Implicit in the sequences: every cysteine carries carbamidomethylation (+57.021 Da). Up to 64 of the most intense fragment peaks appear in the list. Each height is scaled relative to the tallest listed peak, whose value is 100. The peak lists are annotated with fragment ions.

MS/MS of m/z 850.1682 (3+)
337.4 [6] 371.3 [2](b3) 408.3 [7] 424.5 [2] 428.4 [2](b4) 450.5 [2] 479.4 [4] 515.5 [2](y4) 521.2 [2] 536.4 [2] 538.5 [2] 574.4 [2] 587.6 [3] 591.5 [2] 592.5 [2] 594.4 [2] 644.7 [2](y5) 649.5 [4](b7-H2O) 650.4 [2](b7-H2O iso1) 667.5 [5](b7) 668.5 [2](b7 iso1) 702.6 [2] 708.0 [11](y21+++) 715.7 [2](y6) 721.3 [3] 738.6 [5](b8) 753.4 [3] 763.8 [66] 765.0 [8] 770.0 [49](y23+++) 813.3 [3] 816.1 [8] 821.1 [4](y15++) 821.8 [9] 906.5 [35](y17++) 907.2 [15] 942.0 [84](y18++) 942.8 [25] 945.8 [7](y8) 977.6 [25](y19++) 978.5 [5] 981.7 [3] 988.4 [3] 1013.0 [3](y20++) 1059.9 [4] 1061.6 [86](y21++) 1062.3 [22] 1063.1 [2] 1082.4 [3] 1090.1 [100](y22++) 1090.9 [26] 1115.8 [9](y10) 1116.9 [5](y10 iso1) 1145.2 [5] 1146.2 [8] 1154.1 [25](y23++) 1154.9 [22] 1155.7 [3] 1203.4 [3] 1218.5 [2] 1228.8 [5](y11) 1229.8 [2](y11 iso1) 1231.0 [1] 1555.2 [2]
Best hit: LEQGPAAAIGLSLVIGIVMAEVLRK
ID confidence: almost certain, 99%
Modified residues: none; Backbone bonds with an ion: 14 of 24; From protein: Bifunctional ligase/repressor BirA (birA, P06709); Location: 139-163; Protein's organism: Escherichia coli; Measured neutral mass: 2547.483 Da

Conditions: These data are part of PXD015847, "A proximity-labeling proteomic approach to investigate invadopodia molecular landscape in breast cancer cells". Sample from Homo sapiens. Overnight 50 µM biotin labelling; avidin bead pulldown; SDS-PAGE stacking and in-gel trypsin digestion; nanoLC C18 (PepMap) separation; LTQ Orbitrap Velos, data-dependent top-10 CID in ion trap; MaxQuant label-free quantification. Experimental condition: strain: MDA-MB-231; material: cells; extract: avidin pulldown of biotinylated proteins. Digestion protease: trypsin. MS used: LTQ Orbitrap Velos. Fragment masses are of low resolution, good to about 0.5 m/z.